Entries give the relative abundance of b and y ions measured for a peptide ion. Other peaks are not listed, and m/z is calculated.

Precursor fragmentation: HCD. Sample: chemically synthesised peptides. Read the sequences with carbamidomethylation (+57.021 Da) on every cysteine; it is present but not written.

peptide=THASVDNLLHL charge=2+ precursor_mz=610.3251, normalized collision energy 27
132.1019	28	y1
239.1139	92	b2
269.1608	54	y2
310.1510	37	b3
382.2449	9	y3
397.1830	6	b4
496.2514	9	b5
544.7778	74	b10^2+
559.8013	29	y10^2+
609.3719	8	y5
611.2784	5	b6
724.3988	10	y6
725.3213	4	b7
823.4672	7	y7
838.4053	19	b8
910.4993	36	y8
951.4894	39	b9
981.5364	100	y9

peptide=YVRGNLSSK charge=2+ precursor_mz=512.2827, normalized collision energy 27
147.1128	88	y1
234.1448	77	y2
263.1390	7	b2
303.1663	6	y6^2+
321.1768	30	y3
395.7140	11	b7^2+
419.2401	12	b3
590.3045	23	b5
605.3253	13	y6
703.3886	41	b6
790.4206	100	b7
877.4526	78	b8

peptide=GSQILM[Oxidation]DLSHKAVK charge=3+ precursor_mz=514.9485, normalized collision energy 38
145.0608	61	b2
147.1128	100	y1
159.1128	2	y3^2+
246.1812	43	y2
273.1194	46	b3
291.6897	9	y5^2+
317.2183	53	y3
335.2057	15	y6^2+
386.2034	12	b4
391.7478	25	y7^2+
445.3133	47	y4
449.2613	25	y8^2+
499.2875	4	b5
522.7789	75	y9^2+
579.3210	90	y10^2+
582.3722	39	y5
613.8135	2	b11^2+
635.8630	18	y11^2+
646.3229	2	b6
649.3321	7	b12^2+
669.4042	84	y6
782.4883	33	y7
897.5153	69	y8
1044.5507	24	y9
1157.6348	7	y10

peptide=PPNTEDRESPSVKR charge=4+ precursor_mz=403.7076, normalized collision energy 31
175.1190	23	y1
195.1128	2	b2
201.6448	3	y3^2+
293.6872	11	y5^2+
303.2139	24	y2
309.1557	3	b3
320.1858	5	y8^3+
337.2032	6	y6^2+
358.5281	17	y9^3+
402.2823	14	y3
405.6907	2	b7^2+
410.2034	4	b4
435.2249	4	y11^3+
470.2120	9	b8^2+
473.2392	3	y12^3+
479.7751	13	y8^2+
489.3144	17	y4
505.5901	93	y13^3+
513.7280	43	b9^2+
537.2885	15	y9^2+
539.2460	5	b5
586.3671	11	y5
601.8098	18	y10^2+
605.7704	13	b11^2+
652.3337	59	y11^2+
654.2729	3	b6
673.3992	3	y6
709.3552	100	y12^2+

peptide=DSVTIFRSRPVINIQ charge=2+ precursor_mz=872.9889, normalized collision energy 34
147.0764	6	y1
203.0663	6	b2
260.1605	5	y2
302.1347	7	b3
374.2034	2	y3
403.1823	13	b4
487.2875	1	y4
516.2664	2	b5
531.7881	2	b9^2+
541.8251	2	y9^2+
615.3593	2	y10^2+
629.8488	3	b11^2+
671.9013	4	y11^2+
683.4086	4	y6
686.3908	4	b12^2+
722.4252	4	y12^2+
743.4122	16	b13^2+
771.9594	3	y13^2+
799.9543	5	b14^2+
815.4754	100	y14^2+
819.4359	5	b7
839.5098	4	y7
906.4680	2	b8
926.5418	10	y8
1062.5691	4	b9
1082.6429	1	y9
1229.7113	1	y10
1371.7743	1	b12
1443.8430	1	y12

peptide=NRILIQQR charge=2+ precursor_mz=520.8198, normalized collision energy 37
175.1190	90	y1
249.1634	4	b4^2+
271.1513	44	b2
303.1775	14	y2
384.2354	13	b3
431.2361	36	y3
463.7983	12	y7^2+
497.3195	54	b4
544.3202	55	y4
610.4035	62	b5
657.4042	100	y5
738.4621	44	b6
770.4883	94	y6
866.5207	22	b7

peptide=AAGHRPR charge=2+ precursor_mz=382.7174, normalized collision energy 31
143.0815	31	b2
175.1190	100	y1
272.1717	55	y2
283.1695	22	y4^2+
311.6802	39	y5^2+
347.1988	41	y6^2+
493.2630	13	b5
622.3532	18	y5

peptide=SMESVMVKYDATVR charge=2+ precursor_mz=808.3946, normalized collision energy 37
175.1190	100	y1
219.0798	76	b2
348.1224	34	b3
446.2722	96	y4
534.2228	8	b5
561.2991	9	y5
724.3624	73	y6
852.4574	95	y7
951.5258	73	y8
1082.5663	100	y9
1181.6348	21	y10
1268.6667	18	y11
1397.7094	11	y12

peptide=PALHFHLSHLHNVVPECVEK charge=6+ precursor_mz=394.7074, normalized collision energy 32
147.1128	28	y1
169.0972	22	b2
188.1155	1	y3^2+
210.1237	1	b4^2+
268.1309	1	y4^2+
276.1554	19	y2
282.1812	6	b3
347.5190	1	b9^3+
352.1874	14	b6^2+
375.2238	16	y3
381.1786	1	y6^2+
408.7294	4	b7^2+
419.2401	9	b4
430.9000	24	b11^3+
452.2454	4	b8^2+
468.9143	100	b12^3+
501.9371	19	b13^3+
520.7748	17	b9^2+
535.2545	9	y4
566.3085	9	b5
567.3109	3	b15^3+
577.3169	11	b10^2+
645.8464	15	b11^2+
702.8678	35	b12^2+
703.3674	33	b6
752.4020	11	b13^2+
816.4515	5	b7
903.4835	4	b8
1040.5425	4	b9
1153.6265	6	b10

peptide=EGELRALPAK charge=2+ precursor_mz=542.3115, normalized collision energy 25
147.1128	45	y1
187.0713	2	b2
218.1499	4	y2
315.2027	88	y3
316.1139	4	b3
328.6718	1	b6^2+
384.7581	19	y7^2+
385.2138	8	b7^2+
428.2867	3	y4
433.7402	16	b8^2+
449.2794	3	y8^2+
469.2587	5	b9^2+
477.7902	43	y9^2+
499.3239	5	y5
585.2991	3	b5
655.4250	4	y6
656.3362	6	b6
768.5090	7	y7
769.4203	100	b7
866.4730	1	b8
897.5516	1	y8
937.5101	69	b9
954.5731	2	y9

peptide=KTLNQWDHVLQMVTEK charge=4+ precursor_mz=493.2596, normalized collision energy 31
147.1128	54	y1
276.1554	22	y2
377.2031	100	y3
476.2715	52	y4
512.2540	66	b8^2+
561.7881	56	b9^2+
585.3355	6	b5
607.3120	47	y5
618.3302	69	b10^2+
682.3595	67	b11^2+
693.3477	6	y11^2+
848.4546	6	y7
886.4418	7	b7
947.5230	8	y8

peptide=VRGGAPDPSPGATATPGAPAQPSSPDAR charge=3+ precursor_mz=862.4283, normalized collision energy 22
175.1190	1	y1
246.1561	11	y2
256.1768	1	b2
327.1719	4	b7^2+
361.1830	1	y3
365.1799	9	y7^2+
370.2197	1	b4
375.6983	1	b8^2+
419.2143	1	b9^2+
429.2092	2	y8^2+
441.2568	5	b5
458.2358	8	y4
467.7407	1	b10^2+
496.2514	3	b11^2+
513.2542	43	y10^2+
531.7700	6	b12^2+
538.3096	1	b6
545.2678	2	y5
548.7727	4	y11^2+
577.2834	1	y12^2+
582.2938	12	b13^2+
617.8124	23	b14^2+
625.8098	100	y13^2+
632.2998	1	y6
653.3365	20	b7
668.3362	71	b15^2+
676.3337	18	y14^2+
711.8522	1	y15^2+
716.8626	2	b16^2+
729.3526	37	y7
745.3734	5	b17^2+
750.3893	1	b8
762.3761	1	y16^2+
780.8919	27	b18^2+
829.4183	1	b19^2+
837.4213	14	b9
857.4112	7	y8
864.9368	2	b20^2+
874.9318	7	y19^2+
928.4483	1	y9
928.9661	9	b21^2+
966.9741	3	y21^2+
977.4925	1	b22^2+
991.4955	1	b11
1021.0085	1	b23^2+
1025.5011	32	y10
1062.5327	3	b12
1064.5245	1	b24^2+
1073.0140	1	y23^2+
1096.5382	1	y11
1153.5596	4	y12
1163.5803	2	b13
1170.5643	1	b26^2+
1234.6174	6	b14
1250.6124	44	y13
1335.6652	21	b15
1351.6600	6	y14
1422.6971	2	y15
1489.7394	1	b17
1523.7449	1	y16
1560.7765	6	b18
1728.8663	1	b20
1856.9249	1	b21